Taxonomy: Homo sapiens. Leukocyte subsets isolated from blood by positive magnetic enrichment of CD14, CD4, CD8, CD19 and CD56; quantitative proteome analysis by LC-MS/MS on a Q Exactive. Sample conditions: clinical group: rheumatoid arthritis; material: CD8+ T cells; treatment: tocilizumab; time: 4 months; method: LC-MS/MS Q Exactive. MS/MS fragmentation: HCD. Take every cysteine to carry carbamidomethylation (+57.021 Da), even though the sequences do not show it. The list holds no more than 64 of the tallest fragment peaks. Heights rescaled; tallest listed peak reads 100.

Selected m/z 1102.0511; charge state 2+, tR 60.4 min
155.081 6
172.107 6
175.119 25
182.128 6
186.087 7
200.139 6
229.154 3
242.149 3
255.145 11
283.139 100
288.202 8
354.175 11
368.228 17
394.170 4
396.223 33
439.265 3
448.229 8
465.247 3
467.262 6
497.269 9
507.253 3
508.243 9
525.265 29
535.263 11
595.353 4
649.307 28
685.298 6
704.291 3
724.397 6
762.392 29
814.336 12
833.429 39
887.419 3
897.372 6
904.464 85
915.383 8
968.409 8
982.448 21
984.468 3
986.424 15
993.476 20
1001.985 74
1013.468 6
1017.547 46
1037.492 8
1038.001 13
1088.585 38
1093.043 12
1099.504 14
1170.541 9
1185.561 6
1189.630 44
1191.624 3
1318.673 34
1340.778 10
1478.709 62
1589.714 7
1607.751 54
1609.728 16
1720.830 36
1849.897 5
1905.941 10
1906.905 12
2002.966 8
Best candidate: KAPGQLECETAIAALNSCLR as its M+1 isotope, good, 90%
Calculated monoisotopic mass: 2201.0933 Da
Bonds covered: 16 of 19
Residues the ladder does not order: K1-A2, P3-Q5
Marked peaks:
  155.081 int(PG)
  175.119 y1
  182.128 b2-18
  186.087 int(GQ)
  200.139 b2
  242.149 int(QL)
  283.139 int(PGQ)
  288.202 y2
  354.175 int(APGQ)
  396.223 int(PGQL)
  448.229 y3
  465.247 b5-17
  525.265 int(PGQLE)
  535.263 y4
  595.353 b6
  649.307 y5
  685.298 int(PGQLEC)
  724.397 b7
  762.392 y6
  833.429 y7
  904.464 y8
  993.476 y18-17^2
  1001.985 y18^2
  1013.468 b9
  1017.547 y9
  1088.585 y10
  1093.043 precursor-17^2
  1185.561 b11
  1189.630 y11
  1318.673 y12
  1478.709 y13
  1607.751 y14
  1720.830 y15
  2002.966 y18